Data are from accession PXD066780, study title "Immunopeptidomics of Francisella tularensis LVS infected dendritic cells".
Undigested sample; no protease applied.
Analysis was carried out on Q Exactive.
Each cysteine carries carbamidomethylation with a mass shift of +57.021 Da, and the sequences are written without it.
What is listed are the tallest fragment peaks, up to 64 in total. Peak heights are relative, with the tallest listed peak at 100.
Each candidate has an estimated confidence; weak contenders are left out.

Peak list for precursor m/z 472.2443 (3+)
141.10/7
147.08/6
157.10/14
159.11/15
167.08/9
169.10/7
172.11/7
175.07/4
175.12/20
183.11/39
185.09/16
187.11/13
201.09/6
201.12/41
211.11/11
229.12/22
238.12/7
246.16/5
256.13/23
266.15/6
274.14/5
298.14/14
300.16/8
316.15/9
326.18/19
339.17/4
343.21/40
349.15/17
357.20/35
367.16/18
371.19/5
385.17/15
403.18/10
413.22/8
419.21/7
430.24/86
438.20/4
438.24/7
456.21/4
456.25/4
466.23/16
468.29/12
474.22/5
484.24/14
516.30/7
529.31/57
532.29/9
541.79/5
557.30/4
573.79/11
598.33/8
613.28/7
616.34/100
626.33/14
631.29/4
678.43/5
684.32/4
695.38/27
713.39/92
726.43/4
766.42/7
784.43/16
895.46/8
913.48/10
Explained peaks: {"y1": 175.12, "y2": 246.16, "y3": 343.21, "y3^2": 172.11, "y4": 430.24, "y5": 529.31, "y6": 616.34, "y7": 713.39, "y7^2": 357.20, "y8": 784.43, "y9": 913.48, "b2": 229.12, "b3": 316.15, "b4": 403.18, "b6": 631.29, "y3-17": 326.18, "y4-17": 413.22, "y6-18": 598.33, "y7-18": 695.38, "y8-18": 766.42, "y9-18": 895.46, "b2-18": 211.11, "b3-18": 298.14, "b4-18": 385.17, "b5-18": 484.24, "b6-18": 613.28, "b7-18": 684.32, "a2": 201.12, "internal-AP-28": 141.10, "internal-SS-28": 147.08, "internal-PS-28": 157.10, "internal-VS-28": 159.11, "internal-PS-18": 167.08, "internal-AP": 169.10, "internal-SS": 175.07, "internal-PS": 185.09, "internal-VS": 187.11, "internal-EA": 201.09, "internal-APS-18": 238.12, "internal-APS": 256.13, "internal-VSS": 274.14, "internal-VEA": 300.16, "internal-PSVS": 371.19}
ID: EVSSVEAPSVSPAR
How sure: near certain, 99%
Calculated mass: 1413.7100 Da; Mass error: +0.8 ppm; Explained intensity: 81%; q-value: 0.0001; From protein: Low-density lipoprotein receptor-related protein 12 (Lrp12, Q8BUJ9); Protein positions: 709-722; Organism: Mus musculus; Observed mass: 1413.711 Da; Order not fixed by the main ion series: E1-V2